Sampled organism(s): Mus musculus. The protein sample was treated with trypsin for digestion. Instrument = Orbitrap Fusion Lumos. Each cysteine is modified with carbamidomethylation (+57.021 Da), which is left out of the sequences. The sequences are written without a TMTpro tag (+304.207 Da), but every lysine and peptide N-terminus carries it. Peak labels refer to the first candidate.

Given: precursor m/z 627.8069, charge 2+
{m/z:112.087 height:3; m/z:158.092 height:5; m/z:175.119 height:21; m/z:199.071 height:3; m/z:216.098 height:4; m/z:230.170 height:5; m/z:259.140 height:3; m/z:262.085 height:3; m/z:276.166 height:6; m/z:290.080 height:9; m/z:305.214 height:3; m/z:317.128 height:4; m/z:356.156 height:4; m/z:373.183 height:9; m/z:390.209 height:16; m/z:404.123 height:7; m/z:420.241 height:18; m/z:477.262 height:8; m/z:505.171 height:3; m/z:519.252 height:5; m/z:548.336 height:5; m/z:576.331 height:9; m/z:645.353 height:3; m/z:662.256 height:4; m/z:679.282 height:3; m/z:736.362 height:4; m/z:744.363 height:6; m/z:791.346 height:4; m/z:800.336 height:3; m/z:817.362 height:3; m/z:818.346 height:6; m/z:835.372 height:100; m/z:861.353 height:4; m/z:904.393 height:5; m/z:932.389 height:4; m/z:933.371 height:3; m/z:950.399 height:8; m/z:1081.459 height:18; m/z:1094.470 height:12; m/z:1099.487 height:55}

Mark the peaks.
mz,ion
175.119,y1+
276.166,y2+
390.209,y3+
519.252,y4+
679.282,y5+
835.372,y7+
420.241,b1+
477.262,b2+
576.331,b3+
736.362,b4+
158.092,y1-NH3+
259.140,y2-NH3+
373.183,y3-NH3+
662.256,y5-NH3+
817.362,y7-H2O+
818.346,y7-NH3+
548.336,a3+
216.098,internal-NT
262.085,internal-CE-CO
290.080,internal-CE
317.128,internal-GVC
404.123,internal-CEN
505.171,internal-CENT
112.087,R-NH3 immonium
305.214,cleaved tag

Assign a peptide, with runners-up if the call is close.
* N[Deamidated]GVCENTR [confident]

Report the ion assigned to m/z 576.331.
That peak, m/z 576.331, is b3+: the first 3 residues (NGV), charge 1+.

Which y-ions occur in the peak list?
y1, y2, y3, y4, y5 and y7.

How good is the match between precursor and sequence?
-0.2 ppm, based on a calculated m/z of 627.8070.

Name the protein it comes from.
Latent-transforming growth factor beta-binding protein 3 (Ltbp3, Q61810), residues 1045 to 1052 (not unique: other genes encoding it, 1).